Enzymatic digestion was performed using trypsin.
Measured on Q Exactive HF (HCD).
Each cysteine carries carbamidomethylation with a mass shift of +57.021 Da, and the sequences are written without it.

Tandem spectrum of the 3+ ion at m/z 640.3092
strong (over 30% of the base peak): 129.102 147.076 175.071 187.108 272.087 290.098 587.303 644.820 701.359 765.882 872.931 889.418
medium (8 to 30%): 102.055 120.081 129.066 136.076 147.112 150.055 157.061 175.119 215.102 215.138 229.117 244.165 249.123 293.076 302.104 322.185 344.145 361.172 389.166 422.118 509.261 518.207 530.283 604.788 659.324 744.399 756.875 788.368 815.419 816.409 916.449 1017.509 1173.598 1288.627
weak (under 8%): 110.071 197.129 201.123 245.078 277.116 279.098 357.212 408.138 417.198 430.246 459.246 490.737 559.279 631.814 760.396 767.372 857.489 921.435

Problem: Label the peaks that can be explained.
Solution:
- immonium E, 102.055
- immonium H, 110.071
- immonium F, 120.081
- a2, 147.076
- b2-H2O, 157.061
- b2, 175.071
- y1, 175.119
- internal DV-CO, 187.108
- internal VE-CO, 201.123
- internal DV, 215.102
- internal VE, 229.117
- b3-H2O, 272.087
- b3, 290.098
- y2, 322.185
- internal DVE, 344.145
- a4, 361.172
- b4, 389.166
- y3, 459.246
- y8++, 509.261
- b5, 518.207
- y4, 530.283
- y10++, 587.303
- y11++, 644.820
- y5, 659.324
- y12++, 701.359
- y13-H2O++, 756.875
- y13++, 765.882
- y6, 788.368
- y14++, 815.419
- y15++, 872.931
- y7, 889.418
- y16++, 916.449
- y8, 1017.509
- y10, 1173.598
- y11, 1288.627

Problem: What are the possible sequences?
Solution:
1. SSDVEIDGVKTEEAHFR	very high

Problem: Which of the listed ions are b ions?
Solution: b2, b3, b4 and b5.

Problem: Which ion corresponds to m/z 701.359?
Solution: The ion observed at m/z 701.359 is y12++. It represents the last 12 residues (IDGVKTEEAHFR), charge 2+.